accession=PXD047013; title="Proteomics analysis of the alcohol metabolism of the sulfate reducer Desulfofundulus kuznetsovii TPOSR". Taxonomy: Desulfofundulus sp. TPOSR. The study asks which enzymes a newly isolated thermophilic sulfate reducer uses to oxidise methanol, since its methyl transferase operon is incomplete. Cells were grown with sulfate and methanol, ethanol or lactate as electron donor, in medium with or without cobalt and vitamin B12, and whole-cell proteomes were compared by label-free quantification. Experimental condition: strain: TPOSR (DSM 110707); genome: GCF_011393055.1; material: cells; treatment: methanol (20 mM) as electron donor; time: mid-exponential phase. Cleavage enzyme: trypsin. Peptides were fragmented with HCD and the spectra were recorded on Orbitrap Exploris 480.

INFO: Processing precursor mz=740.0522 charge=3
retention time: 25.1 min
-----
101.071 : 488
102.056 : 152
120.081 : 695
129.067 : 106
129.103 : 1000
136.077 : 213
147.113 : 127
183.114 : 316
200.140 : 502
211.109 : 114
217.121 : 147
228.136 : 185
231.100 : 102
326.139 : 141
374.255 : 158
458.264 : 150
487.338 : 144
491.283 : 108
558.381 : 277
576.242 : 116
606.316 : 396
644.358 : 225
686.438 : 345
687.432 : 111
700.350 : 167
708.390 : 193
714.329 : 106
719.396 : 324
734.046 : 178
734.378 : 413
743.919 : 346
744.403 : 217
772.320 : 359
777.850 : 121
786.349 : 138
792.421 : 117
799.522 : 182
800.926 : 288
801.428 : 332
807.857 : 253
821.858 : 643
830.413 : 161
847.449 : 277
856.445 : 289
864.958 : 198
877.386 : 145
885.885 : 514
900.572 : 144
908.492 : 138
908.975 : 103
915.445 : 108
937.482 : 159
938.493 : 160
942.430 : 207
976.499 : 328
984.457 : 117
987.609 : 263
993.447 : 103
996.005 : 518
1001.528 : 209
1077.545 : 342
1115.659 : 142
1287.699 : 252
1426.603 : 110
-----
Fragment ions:
y1: 147.113
y3: 374.255
y4: 487.338
y5: 558.381
y6: 686.438
y7: 799.522
y8: 900.572
y9: 987.609
y10: 1115.659
y12: 1287.699
y12++: 644.358
y13++: 708.390
y14++: 743.919
y15++: 800.926
y16++: 864.958
y17++: 938.493
y18++: 996.005
b2: 228.136
y1-H2O: 129.103
y15-NH3++: 792.421
y16-NH3++: 856.445
b2-NH3: 211.109
b3-NH3: 326.139
b6-H2O: 714.329
b7-NH3: 786.349
a1: 101.071
a2: 200.140
precursor-H2O+++: 734.046
precursor-NH3+++: 734.378
immonium F: 120.081
y15++ isotope: 801.428
ID: QVDFQNAQGDQSTLQAIARK (confidence 0.99)
Modified residues: none
Share of listed intensity explained: 55%
Bond coverage: 16 of 19
Source protein: Putative ABC transport system substrate-binding protein (SAMN02745219_02680, A0A1M6JRJ3)
Protein positions: 72-91
Order taken from the database: Q1-V2, G9-D10, A18-R19